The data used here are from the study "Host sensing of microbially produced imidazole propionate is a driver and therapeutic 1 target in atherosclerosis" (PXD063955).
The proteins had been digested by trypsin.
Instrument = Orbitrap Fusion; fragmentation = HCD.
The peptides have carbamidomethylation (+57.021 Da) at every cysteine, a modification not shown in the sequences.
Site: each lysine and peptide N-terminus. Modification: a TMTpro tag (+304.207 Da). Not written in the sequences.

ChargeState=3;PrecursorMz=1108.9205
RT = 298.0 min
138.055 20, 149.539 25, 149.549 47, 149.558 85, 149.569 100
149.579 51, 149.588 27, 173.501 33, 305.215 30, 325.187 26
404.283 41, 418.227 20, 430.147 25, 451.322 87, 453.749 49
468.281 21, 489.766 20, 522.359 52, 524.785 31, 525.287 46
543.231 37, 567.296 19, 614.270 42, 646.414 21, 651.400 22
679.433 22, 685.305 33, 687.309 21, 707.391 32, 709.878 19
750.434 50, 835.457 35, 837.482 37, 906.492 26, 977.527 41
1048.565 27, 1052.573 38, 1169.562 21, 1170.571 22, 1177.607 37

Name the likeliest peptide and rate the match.
  VSTDQAAAEQLTLAQAELQSQWEAK, 99%

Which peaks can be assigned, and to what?
451.322: y1, 522.359: y2, 977.527: b7, 404.283: b1, 1052.573: y6, 1177.607: b9, 837.482: y4, 835.457: b5, 707.391: b4, 305.215: cleaved tag, 1048.565: b8, 906.492: b6, 651.400: y3

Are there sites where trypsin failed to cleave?
Zero missed sites.

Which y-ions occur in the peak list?
y1, y2, y3, y4 and y6.

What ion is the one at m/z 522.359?
The m/z 522.359 peak is y2, meaning the last 2 residues (AK), charge 1+.

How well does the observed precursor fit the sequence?
Calc. m/z 1108.9238, error -2.9 ppm.